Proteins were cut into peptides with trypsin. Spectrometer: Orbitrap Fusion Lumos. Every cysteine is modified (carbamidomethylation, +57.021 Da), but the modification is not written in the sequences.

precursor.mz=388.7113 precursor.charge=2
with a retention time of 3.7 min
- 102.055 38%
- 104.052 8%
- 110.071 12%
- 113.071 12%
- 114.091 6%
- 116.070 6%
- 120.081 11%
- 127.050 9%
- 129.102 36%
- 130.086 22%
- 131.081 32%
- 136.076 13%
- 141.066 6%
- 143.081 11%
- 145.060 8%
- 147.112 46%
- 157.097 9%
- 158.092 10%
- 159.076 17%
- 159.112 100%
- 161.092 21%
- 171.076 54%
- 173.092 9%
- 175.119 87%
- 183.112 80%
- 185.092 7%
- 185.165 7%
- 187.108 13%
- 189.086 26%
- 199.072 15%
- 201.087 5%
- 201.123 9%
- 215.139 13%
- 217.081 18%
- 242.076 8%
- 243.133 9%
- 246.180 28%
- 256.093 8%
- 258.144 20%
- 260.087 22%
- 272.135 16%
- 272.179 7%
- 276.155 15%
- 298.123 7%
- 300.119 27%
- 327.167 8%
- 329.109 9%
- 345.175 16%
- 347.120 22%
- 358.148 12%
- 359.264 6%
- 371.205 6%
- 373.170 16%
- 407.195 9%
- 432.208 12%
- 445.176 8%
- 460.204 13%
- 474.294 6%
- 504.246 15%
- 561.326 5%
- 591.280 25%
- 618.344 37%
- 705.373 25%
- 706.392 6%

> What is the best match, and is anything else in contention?
* ASGSDIVK, secure, 99%

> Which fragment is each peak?
129.102 is y1-18, 130.086 is y1-17, 131.081 is a2, 141.066 is b2-18, 147.112 is y1, 159.076 is b2, 246.180 is y2, 359.264 is y3, 474.294 is y4, 561.326 is y5, 618.344 is y6, 705.373 is y7